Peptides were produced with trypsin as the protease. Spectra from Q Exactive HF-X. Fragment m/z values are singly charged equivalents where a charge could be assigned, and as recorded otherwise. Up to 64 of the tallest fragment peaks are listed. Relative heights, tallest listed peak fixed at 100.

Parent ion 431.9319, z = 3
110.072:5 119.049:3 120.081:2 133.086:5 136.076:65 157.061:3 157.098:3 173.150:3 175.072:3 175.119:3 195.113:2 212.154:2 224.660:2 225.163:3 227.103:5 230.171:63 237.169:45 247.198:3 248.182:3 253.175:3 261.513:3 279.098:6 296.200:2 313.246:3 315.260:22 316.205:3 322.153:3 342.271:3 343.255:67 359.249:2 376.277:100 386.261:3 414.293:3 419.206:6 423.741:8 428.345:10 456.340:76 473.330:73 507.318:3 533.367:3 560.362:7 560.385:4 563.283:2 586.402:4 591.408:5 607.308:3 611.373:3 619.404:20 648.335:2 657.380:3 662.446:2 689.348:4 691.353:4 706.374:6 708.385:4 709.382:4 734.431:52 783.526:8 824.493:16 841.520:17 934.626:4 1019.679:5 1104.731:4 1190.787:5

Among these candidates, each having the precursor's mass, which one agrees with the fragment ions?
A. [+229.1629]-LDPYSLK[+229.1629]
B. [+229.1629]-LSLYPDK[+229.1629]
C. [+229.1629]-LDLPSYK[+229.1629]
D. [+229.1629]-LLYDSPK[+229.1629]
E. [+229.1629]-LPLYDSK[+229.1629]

D: [+229.1629]-LLYDSPK[+229.1629]. Compare the matched b and y ions: 2 for A, 2 for B, 2 for C, 8 for D and 2 for E.

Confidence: 0.99
Annotation:
imm Y: 136.076
intact tag: 230.171
y2++: 237.169
YD internal: 279.098
a1: 315.260
b1: 343.255
y1-NH3: 359.249
y1: 376.277
a2: 428.345
b2: 456.340
y2: 473.330
y3: 560.362
a3: 591.408
b3: 619.404
y4-H2O: 657.380
b4: 734.431